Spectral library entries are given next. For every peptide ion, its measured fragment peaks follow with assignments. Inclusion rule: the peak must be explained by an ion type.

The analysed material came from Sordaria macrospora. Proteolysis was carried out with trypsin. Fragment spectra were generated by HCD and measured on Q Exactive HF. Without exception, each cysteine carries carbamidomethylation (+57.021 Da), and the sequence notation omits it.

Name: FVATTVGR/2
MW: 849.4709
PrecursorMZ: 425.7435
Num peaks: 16
72.08 27 imm V
120.08 100 imm F
173.09 2 int AT
175.12 8 y1
215.11 2 y2-NH3
219.15 71 a2
232.14 5 y2
247.14 15 b2
314.18 2 y3-NH3
331.21 2 y3
432.25 7 y4
516.28 1 y5-NH3
533.31 11 y5
586.33 3 y6-H2O
604.34 58 y6
703.41 5 y7
How sure: 0.99

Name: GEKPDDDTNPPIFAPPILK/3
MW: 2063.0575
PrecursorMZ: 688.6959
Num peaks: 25
147.11 23 y1
183.15 29 int PI-CO
211.14 9 int PI
233.17 16 int IF-CO
260.20 16 y2
261.16 9 int IF
308.20 34 int PPI
316.17 5 int FAP
328.11 7 int PDD
358.21 4 int PIF
421.28 18 int PPIL
443.14 18 int PDDD
470.33 16 y4
526.30 20 int PPIFA
544.19 5 int PDDDT
567.39 100 y5
638.42 19 y6
658.23 26 int PDDDTN
757.30 6 b7
785.49 43 y7
898.57 17 y8
955.36 7 b9-NH3
972.40 37 b9
995.63 46 y9
1092.68 6 y10
How sure: 0.99